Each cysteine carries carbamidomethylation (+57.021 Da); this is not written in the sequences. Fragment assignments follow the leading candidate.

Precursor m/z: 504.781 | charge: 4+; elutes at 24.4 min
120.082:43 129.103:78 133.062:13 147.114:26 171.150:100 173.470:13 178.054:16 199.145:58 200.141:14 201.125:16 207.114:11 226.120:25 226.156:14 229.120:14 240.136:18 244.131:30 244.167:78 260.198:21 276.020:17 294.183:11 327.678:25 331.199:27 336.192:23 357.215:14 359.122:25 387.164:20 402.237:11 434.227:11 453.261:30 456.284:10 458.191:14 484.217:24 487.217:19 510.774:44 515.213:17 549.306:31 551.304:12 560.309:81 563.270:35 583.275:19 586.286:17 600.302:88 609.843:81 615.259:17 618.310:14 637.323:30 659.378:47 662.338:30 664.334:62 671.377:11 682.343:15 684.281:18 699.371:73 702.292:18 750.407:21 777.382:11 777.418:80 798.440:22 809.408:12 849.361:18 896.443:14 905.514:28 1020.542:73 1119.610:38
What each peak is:
147.11 → y1
244.17 → y2
331.20 → y3
402.24 → y4
549.31 → y5
664.33 → y6
777.42 → y7
905.51 → y8
453.26 → y8++
1020.54 → y9
510.77 → y9++
1119.61 → y10
560.31 → y10++
609.84 → y11++
659.38 → y12++
357.22 → b3
600.30 → b5
699.37 → b6
798.44 → b7
129.10 → y1-H2O
226.16 → y2-H2O
551.30 → y10-H2O++
583.28 → b5-NH3
682.34 → b6-NH3
671.38 → a6
171.15 → internal VV-CO
199.15 → internal VV
201.13 → internal EV-CO
229.12 → internal EV
244.13 → internal KD
359.12 → internal DNE
456.28 → internal VDKL
458.19 → internal DNEV
487.22 → internal KDNE
120.08 → imm(F)
Call: IKDNEVVVVDKLDFASPK
How sure: 0.99
Not ruled out: none in contention
PTMs: none | Formula: C91H150N22O29 | Calculated monoisotopic mass: 2015.0939 Da | Intensity explained: 72% | Bond coverage: 14 of 17 | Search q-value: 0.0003

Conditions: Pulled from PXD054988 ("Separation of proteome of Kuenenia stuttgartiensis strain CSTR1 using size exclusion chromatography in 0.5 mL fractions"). The sample was sourced from Candidatus Kuenenia stuttgartensis. Sample conditions: run type: fraction series; strain: CSTR1; material: cell extract; extract: size exclusion fraction F3 (0.5 mL); fraction: F3. Cleaved with trypsin. The fragmentation method was HCD, and the measurements were made on Orbitrap Fusion.